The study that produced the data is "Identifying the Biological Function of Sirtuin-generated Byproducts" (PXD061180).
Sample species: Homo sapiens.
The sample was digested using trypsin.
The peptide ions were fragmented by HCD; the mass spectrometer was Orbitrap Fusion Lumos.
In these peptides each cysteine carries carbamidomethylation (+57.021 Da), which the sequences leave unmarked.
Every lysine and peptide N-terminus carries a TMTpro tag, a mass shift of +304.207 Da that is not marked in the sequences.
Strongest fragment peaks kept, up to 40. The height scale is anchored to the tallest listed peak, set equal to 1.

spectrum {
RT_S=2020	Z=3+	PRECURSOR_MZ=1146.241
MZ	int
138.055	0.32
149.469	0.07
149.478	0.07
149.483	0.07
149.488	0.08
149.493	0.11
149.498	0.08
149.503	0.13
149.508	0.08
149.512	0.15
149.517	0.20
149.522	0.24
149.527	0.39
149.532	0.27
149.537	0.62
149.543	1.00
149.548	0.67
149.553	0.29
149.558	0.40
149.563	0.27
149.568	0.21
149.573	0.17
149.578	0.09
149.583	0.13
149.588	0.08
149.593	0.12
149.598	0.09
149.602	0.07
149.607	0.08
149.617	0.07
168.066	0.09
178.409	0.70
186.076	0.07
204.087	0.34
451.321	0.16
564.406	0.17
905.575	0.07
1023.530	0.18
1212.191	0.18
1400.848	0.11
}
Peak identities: -
First choice: unassigned
Precursor neutral mass: 3435.701 Da